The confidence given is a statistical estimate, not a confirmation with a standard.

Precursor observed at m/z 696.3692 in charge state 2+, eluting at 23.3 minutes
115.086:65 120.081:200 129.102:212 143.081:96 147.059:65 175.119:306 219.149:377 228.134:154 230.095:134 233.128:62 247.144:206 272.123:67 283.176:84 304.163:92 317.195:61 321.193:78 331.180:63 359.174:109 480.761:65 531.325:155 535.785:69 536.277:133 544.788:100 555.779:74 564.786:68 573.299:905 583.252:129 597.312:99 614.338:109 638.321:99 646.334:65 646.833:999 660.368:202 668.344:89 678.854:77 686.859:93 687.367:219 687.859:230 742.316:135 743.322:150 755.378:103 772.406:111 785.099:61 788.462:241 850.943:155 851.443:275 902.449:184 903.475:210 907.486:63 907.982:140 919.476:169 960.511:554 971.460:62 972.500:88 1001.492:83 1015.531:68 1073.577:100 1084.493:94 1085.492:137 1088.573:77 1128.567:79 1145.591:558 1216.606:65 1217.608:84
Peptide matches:
1) VFGQGDKETLAAR, very strong
Bonds covered: 9 of 12
Species: Akkermansia muciniphila
Measured neutral mass: 1390.724 Da
Cleavage: one end was not made by the enzyme
Order not shown by the fragments: G5-D6, T9-L10
Assigned peaks:
- 115.086: internal AA-CO
- 120.081: immonium F
- 143.081: internal AA
- 175.119: y1
- 219.149: a2
- 247.144: b2
- 304.163: b3
- 317.195: y3
- 480.761: y9(2+)
- 531.325: y5
- 535.785: y10-H2O(2+)
- 536.277: y10-NH3(2+)
- 544.788: y10(2+)
- 564.786: b11-H2O(2+)
- 573.299: y11(2+)
- 638.321: y12-NH3(2+)
- 646.833: y12(2+)
- 660.368: y6
- 687.367: parent-H2O(2+)
- 687.859: parent-NH3(2+)
- 788.462: y7
- 960.511: y9
- 1088.573: y10
- 1128.567: b11-H2O
- 1145.591: y11
- 1217.608: b12

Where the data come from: Sample: Akkermansia muciniphila ATCC BAA-835. Sample details: strain: MucT (ATCC BAA-835); material: cells; medium: basal medium; treatment: vehicle control; time: 12 h. The proteins had been digested by trypsin. MS/MS on Orbitrap Exploris 480, fragmentation by HCD.